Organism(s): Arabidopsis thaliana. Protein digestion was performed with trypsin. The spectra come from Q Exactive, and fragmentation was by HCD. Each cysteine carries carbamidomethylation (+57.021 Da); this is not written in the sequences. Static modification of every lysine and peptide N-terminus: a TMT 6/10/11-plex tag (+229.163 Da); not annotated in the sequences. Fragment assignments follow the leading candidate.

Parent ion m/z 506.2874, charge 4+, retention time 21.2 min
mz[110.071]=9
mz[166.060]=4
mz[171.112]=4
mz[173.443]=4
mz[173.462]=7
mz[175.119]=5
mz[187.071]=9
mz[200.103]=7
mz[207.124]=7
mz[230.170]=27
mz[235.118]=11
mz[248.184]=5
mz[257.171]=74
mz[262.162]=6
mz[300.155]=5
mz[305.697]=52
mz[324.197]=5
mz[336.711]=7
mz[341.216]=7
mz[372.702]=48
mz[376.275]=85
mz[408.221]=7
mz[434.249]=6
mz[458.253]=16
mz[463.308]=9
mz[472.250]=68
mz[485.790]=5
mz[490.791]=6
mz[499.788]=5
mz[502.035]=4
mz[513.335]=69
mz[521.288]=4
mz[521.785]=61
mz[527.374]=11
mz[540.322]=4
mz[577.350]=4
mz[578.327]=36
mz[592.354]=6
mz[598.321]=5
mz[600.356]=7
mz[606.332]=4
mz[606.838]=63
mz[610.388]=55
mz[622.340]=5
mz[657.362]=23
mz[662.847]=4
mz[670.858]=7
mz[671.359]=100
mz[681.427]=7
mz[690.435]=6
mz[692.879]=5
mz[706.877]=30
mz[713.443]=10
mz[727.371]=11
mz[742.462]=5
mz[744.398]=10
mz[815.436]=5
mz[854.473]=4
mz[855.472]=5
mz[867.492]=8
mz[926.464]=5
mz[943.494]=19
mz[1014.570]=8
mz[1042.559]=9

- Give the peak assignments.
  y1 +K at 376.275, y2 +H at 513.335, y2^2+ at 257.171, y3 +P at 610.388, y3^2+ at 305.697, y4 +A at 681.427, y4^2+ at 341.216, y6 +GE at 867.492, y6^2+ at 434.249, y7^2+ +L at 490.791, y8^2+ +V at 540.322, b4 at 744.398, b4^2+ at 372.702, b5 +A at 815.436, b5^2+ at 408.221, b6 +Q at 943.494, b6^2+ at 472.250, b7 +V at 1042.559, b7^2+ at 521.785, b8^2+ +L at 578.327, b9^2+ +G at 606.838, b10^2+ +E at 671.359, b11^2+ +A at 706.877, b4-NH3 at 727.371, b6-NH3 at 926.464, b9-NH3^2+ at 598.321, b10-NH3^2+ at 662.847, a7 at 1014.570, parent-NH3^4+ at 502.035, internal-LG at 171.112, internal-DA at 187.071, internal-AQ at 200.103, internal-PH-CO at 207.124, internal-PH at 235.118, internal-LGE at 300.155, Imm-H at 110.071, whole tag at 230.170

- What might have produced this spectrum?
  {"RGWDAQVLGEAPHK": "99%"}

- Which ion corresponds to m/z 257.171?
  You are looking at y2^2+ at m/z 257.171, which corresponds to the last 2 residues (HK), charge 2+.

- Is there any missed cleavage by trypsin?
  Count: 1. Location: after R1.

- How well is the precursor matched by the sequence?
  The error is -0.4 ppm relative to the theoretical m/z of 506.2876.